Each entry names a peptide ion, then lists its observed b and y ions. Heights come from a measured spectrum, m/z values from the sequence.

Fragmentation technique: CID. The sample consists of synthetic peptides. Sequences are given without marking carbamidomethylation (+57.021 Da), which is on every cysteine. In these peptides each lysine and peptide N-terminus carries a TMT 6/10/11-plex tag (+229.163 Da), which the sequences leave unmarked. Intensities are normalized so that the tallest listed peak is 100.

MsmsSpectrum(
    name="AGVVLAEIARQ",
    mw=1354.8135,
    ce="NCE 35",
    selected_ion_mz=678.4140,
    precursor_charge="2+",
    peaks=[(301.2073,11,"b1"),(303.1775,3,"y2"),(358.2288,17,"b2"),(374.2146,5,"y3"),(400.7349,2,"y7^2"),(457.2972,30,"b3"),(487.2987,34,"y4"),(528.3140,6,"y10^2"),(556.3656,38,"b4"),(605.3795,100,"b10^2"),(616.3413,6,"y5"),(687.3784,16,"y6"),(740.4868,20,"b6"),(800.4625,25,"y7"),(869.5294,64,"b7"),(899.5309,33,"y8"),(982.6135,19,"b8"),(998.5993,6,"y9"),(1053.6505,12,"b9"),(1055.6207,31,"y10"),(1209.7517,2,"b10")]
)

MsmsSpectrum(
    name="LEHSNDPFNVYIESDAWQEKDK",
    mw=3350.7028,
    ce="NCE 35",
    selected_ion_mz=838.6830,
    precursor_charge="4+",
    peaks=[(343.2543,1,"b1"),(348.6975,1,"b4^2"),(376.2757,10,"y1"),(405.7190,2,"b5^2"),(424.7839,3,"y3^2"),(463.2325,14,"b6^2"),(472.2969,3,"b2"),(489.3052,9,"y4^2"),(491.3027,2,"y2"),(511.7589,4,"b7^2"),(553.3345,5,"y5^2"),(585.2931,6,"b8^2"),(602.9928,1,"y11^3"),(609.3558,4,"b3"),(642.3145,31,"b9^2"),(646.3741,10,"y6^2"),(657.3472,1,"y12^3"),(681.8927,14,"y7^2"),(690.3701,2,"y13^3"),(691.8488,70,"b10^2"),(696.3878,2,"b4"),(728.3843,1,"y14^3"),(739.4062,11,"y8^2"),(773.3804,29,"b11^2"),(777.4072,3,"y15^3"),(782.9222,16,"y9^2"),(809.7581,9,"y16^3"),(810.4307,12,"b5"),(829.9224,9,"b12^2"),(847.4435,16,"y10^2"),(848.5605,9,"y3"),(886.1147,4,"y18^3"),(894.4437,11,"b13^2"),(903.9855,30,"y11^2"),(915.1254,2,"y19^3"),(925.4577,19,"b6"),(937.9597,3,"b14^2"),(954.4764,5,"b20^3"),(977.6031,2,"y4"),(985.5172,100,"y12^2"),(992.8187,4,"b21^3"),(995.4732,6,"b15^2"),(1003.8259,2,"y21^3"),(1022.5104,1,"b7"),(1030.9918,4,"b16^2"),(1035.0514,19,"y13^2"),(1092.0729,12,"y14^2"),(1124.0314,4,"b17^2"),(1165.6071,3,"y15^2"),(1169.5789,4,"b8"),(1188.0607,1,"b18^2"),(1214.1334,21,"y16^2"),(1382.6902,1,"b10")]
)

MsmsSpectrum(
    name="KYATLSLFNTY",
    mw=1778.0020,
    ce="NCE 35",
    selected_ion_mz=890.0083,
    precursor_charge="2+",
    peaks=[(283.1288,1,"y2"),(397.1718,1,"y3"),(518.3338,7,"b5^2"),(561.8498,27,"b6^2"),(587.4281,5,"b1"),(618.3918,38,"b7^2"),(691.9260,50,"b8^2"),(744.3563,2,"y6"),(748.9475,100,"b9^2"),(750.4915,31,"b2"),(799.4713,86,"b10^2"),(821.5286,6,"b3"),(857.4404,4,"y7"),(922.5762,5,"b4"),(1035.6603,12,"b5"),(1122.6923,9,"b6"),(1235.7764,11,"b7"),(1382.8448,11,"b8"),(1496.8877,1,"b9")]
)